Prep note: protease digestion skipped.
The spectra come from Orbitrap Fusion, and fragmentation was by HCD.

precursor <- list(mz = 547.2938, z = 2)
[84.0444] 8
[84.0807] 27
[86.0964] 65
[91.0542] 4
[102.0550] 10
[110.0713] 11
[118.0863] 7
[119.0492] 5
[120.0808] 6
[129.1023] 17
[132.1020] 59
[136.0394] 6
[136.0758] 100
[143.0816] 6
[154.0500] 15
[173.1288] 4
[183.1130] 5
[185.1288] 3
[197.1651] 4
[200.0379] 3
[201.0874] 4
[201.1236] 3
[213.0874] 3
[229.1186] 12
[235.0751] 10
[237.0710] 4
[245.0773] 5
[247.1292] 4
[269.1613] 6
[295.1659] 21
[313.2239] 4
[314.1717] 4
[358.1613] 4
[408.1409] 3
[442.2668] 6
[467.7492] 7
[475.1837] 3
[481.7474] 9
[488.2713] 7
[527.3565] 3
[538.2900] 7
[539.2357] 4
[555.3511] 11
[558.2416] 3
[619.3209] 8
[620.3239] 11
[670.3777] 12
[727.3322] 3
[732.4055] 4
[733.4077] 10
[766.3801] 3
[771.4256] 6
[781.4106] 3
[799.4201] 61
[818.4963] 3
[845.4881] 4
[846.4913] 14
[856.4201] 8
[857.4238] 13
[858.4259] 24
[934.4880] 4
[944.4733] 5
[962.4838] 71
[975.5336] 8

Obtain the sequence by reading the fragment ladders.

Precursor m/z = 547.2938, charge = 2+, neutral mass = 1092.573 Da.

Start at 19.018 (water plus a proton) and follow the y series from the C-terminus:
y1 132.1020: +113.0842 = L/I
y2 295.1659: +163.0639 = Y
y4 539.2357: +244.0698 = a mass that would fit D + E, or M(+15.99) + P
Gap between the last y ion and the whole peptide (MH+): 554.34 = a stretch that the mass alone does not identify

With a proton (1.007) as the starting point, the b ladder from the N-terminus reads:
b? 313.2239: +312.2166 = a gap consistent with R + R
b? 442.2668: +129.0429 = E
b? 555.3511: +113.0843 = L/I
b? 670.3777: +115.0266 = D
b? 799.4201: +129.0424 = E
b? 962.4838: +163.0637 = Y
Interval from the last b ion to the full peptide (MH+ less H2O): 113.09 = L/I

The steps fix {312.2166}ELDEYL, where a mass stands for residues that they leave open. Mass does not tell L from I, so L stands for either.

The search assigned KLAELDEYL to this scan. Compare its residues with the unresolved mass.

KLA accounts for the 312.2166 gap (calc. 312.216).
Peptide mass: 1092.570 Da (calculated).

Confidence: almost certain
Fragment matches:
84.0444: imm(E-H2O)
84.0807: imm(K-NH3)
86.0964: imm(L/I)
102.0550: imm(E)
132.1020: y1
136.0758: imm(Y)
185.1288: internal LA
201.0874: internal AE
201.1236: internal LD-CO
229.1186: internal LD
245.0773: internal DE
295.1659: y2
313.2239: b3
314.1717: internal LAE
358.1613: internal ELD
408.1409: internal DEY
442.2668: b4
481.7474: b8^2
527.3565: a5
538.2900: prec-H2O^2
539.2357: y4
555.3511: b5
670.3777: b6
771.4256: a7
781.4106: b7-H2O
799.4201: b7
934.4880: a8
944.4733: b8-H2O
962.4838: b8